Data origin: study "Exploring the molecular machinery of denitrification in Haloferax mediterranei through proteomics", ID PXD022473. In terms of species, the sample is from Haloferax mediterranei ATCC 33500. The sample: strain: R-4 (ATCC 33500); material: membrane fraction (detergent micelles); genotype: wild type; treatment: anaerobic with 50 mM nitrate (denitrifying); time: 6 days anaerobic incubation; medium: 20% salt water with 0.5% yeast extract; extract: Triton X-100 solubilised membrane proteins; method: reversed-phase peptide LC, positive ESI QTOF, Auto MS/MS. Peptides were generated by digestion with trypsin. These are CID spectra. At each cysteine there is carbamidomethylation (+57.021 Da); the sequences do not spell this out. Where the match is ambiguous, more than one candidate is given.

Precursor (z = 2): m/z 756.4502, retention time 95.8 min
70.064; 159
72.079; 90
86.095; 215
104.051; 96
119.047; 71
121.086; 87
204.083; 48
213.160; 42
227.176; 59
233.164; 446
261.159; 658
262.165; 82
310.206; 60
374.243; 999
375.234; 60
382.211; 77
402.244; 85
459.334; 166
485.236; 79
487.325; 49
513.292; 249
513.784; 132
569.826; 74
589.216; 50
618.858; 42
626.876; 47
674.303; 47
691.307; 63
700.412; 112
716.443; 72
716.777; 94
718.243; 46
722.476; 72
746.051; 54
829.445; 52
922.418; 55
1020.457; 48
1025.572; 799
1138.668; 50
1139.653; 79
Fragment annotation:
| m/z | ion |
|---|---|
| 402.244 | y3 +QVR |
| 700.412 | y6 +NAI |
| 829.445 | y7 +E |
| 1025.572 | y9 +PV |
| 513.292 | y9++ |
| 1138.668 | y10 +L |
| 569.826 | y10++ |
| 261.159 | b2 +IF |
| 374.243 | b3 +I |
| 487.325 | b4 +L |
| 233.164 | a2 |
| 459.334 | a4 |
| 227.176 | internal IL |
| 70.064 | imm P |
| 72.079 | imm V |
| 86.095 | imm L/I |
Plausible peptides:
* IFILPVENAIQVR, confident
PTMs: none
Theoretical neutral mass: 1510.8871 Da
Share of listed intensity explained: 73%
Bonds covered: 6 of 12
Source protein: Nitrogen regulatory protein GlnK2 (glnK2, B8ZYW1)
Residues: 102-114
Taxon: Haloferax mediterranei